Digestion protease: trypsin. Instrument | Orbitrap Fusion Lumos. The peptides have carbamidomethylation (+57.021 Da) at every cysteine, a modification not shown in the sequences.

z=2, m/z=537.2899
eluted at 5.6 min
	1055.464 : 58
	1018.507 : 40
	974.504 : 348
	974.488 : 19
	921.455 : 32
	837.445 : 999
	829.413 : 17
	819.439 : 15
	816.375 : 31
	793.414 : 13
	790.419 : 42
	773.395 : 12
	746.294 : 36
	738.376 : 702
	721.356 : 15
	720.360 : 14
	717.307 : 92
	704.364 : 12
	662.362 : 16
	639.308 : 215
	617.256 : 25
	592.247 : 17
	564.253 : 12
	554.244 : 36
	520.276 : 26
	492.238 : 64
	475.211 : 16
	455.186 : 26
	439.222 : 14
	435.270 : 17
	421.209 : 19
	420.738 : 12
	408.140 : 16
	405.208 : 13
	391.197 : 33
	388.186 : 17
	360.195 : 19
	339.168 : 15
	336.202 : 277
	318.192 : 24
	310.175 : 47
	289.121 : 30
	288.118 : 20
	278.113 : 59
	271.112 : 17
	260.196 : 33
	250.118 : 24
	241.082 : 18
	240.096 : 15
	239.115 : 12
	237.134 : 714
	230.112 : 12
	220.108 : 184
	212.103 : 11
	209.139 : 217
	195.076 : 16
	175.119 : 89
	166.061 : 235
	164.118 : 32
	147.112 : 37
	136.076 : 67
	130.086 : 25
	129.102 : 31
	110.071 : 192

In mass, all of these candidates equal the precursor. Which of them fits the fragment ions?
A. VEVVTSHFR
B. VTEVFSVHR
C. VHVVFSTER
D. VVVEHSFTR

C = VHVVFSTER. The matched b and y ions number 2 for A, 2 for B, 10 for C and 2 for D.

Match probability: 0.99
Ion assignments: y7 837.45, b2 237.13, y6 738.38, y8 974.50, b3 336.20, a2 209.14, y5 639.31, imm. H 110.07, y1 175.12, y4 492.24, b3-H2O 318.19, b4 435.27, y3-NH3 388.19, y4-NH3 475.21, y7-H2O 819.44, y6-NH3 721.36, y6-H2O 720.36, y3 405.21